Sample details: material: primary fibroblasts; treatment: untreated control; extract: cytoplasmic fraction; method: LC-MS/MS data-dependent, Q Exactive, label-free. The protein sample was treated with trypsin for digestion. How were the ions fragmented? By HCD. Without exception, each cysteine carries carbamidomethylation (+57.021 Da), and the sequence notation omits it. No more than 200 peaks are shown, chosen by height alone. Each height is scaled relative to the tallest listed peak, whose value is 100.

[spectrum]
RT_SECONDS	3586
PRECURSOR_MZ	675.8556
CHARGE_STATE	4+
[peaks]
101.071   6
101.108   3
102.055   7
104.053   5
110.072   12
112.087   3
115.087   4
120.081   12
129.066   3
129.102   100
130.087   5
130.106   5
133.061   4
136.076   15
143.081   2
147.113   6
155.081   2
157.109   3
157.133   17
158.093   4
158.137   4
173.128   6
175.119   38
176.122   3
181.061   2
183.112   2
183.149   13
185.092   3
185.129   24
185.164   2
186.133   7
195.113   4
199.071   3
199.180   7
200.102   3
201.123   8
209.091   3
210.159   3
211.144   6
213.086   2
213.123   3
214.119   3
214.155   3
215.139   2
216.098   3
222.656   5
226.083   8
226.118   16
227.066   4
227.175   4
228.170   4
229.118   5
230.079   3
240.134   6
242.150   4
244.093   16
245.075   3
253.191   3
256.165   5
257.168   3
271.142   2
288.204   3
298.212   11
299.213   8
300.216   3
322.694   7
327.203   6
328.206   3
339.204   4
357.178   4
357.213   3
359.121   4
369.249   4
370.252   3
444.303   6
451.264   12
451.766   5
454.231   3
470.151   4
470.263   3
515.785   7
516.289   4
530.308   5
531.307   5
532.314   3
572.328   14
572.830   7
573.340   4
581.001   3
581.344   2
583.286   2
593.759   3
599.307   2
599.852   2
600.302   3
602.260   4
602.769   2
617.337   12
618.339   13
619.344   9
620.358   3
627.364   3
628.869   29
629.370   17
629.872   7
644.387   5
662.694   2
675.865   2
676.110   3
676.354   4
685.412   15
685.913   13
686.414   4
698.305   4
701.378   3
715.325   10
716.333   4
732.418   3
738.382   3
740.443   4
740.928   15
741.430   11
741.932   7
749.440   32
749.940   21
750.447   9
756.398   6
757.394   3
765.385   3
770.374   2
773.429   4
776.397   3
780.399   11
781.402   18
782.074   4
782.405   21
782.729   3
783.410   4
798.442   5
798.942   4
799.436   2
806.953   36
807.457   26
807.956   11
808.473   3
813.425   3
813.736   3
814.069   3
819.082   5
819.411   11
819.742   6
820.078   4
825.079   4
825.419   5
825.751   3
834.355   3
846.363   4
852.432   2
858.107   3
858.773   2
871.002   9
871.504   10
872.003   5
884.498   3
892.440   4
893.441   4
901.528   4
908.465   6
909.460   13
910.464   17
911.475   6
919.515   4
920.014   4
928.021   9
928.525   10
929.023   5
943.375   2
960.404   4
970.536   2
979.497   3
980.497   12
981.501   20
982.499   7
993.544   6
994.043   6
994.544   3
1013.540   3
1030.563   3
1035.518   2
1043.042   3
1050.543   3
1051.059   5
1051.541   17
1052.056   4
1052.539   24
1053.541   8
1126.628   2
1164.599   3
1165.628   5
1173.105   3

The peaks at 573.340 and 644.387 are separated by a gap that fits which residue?
The residue matching the gap of 71.047 is alanine (A), residue mass 71.037.

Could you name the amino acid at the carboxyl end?
Arginine [R].

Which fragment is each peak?
y1 +R (175.12), y3 +LR (444.30), y3²⁺ (222.66), y4 +E (573.34), y5 +A (644.39), y5²⁺ (322.69), y6 +E (773.43), y7 +K (901.53), y7²⁺ (451.26), y8 +E (1030.56), y8²⁺ (515.79), y9²⁺ +L (572.33), y10²⁺ +L (628.87), y11²⁺ +I (685.41), y12²⁺ +Q (749.44), y13²⁺ +D (806.95), y14²⁺ +K (871.00), y14³⁺ (581.00), y15²⁺ +N (928.02), y16²⁺ +M (993.54), y16³⁺ (662.69), y17²⁺ +D (1051.06), y19³⁺ +NE (782.07), y20³⁺ +E (825.08), y21³⁺ +V (858.11), b2 +KV (228.17), b3 +E (357.21), b5 +NE (600.30), b6 +D (715.33), b7 +M (846.36), b8 +N (960.40), y1-H2O (157.11), y1-NH3 (158.09), y5-NH3 (627.36), y6-NH3 (756.40), y7-NH3 (884.50), y8-NH3 (1013.54), y9-NH3 (1126.63), y10-NH3²⁺ (620.36), y12-H2O²⁺ (740.44), y12-NH3²⁺ (740.93), y13-NH3²⁺ (798.44), y15-NH3²⁺ (919.52), b2-H2O (210.16), b2-NH3 (211.14), b3-H2O (339.20), b4-NH3 (454.23), b6-NH3 (698.31), b8-NH3 (943.38), b10-NH3²⁺ (593.76), b13-H2O²⁺ (770.37), a1 (101.11), int. DQI (357.18), int. NED (359.12), int. DQIL (470.26), immonium Q (101.07), immonium E (102.06), immonium M (104.05), immonium R-NH3 (112.09), y1 M+1 (176.12), y7²⁺ M+1 (451.77), y8²⁺ M+1 (516.29), y9²⁺ M+1 (572.83), y10²⁺ M+1 (629.37), y10²⁺ M+2 (629.87), y11²⁺ M+1 (685.91), y11²⁺ M+2 (686.41), b6 M+1 (716.33), y12-NH3²⁺ M+1 (741.43), y12-NH3²⁺ M+2 (741.93), y12²⁺ M+1 (749.94), y12²⁺ M+2 (750.45), y13-NH3²⁺ M+1 (798.94), y13-NH3²⁺ M+2 (799.44), y13²⁺ M+1 (807.46), y13²⁺ M+2 (807.96), y20³⁺ M+1 (825.42), y20³⁺ M+2 (825.75), y14²⁺ M+1 (871.50), y14²⁺ M+2 (872.00), y15-NH3²⁺ M+1 (920.01), y15²⁺ M+1 (928.53), y15²⁺ M+2 (929.02), y16²⁺ M+1 (994.04), y16²⁺ M+2 (994.54)

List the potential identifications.
KVENEDMNKDQILLEKEAELRR (0.99)

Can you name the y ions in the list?
y1, y3, y4, y5, y6, y7, y8, y9, y10, y11, y12, y13, y14, y15, y16, y17, y19, y20 and y21.

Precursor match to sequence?
By calculation the m/z is 675.8551, which means an error of +0.8 ppm.

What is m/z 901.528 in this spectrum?
What appears at m/z 901.528 is y7, namely the last 7 residues (KEAELRR), charge 1+.

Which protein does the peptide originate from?
Septin-2 (SEPTIN2, Q15019), residues 310 to 331.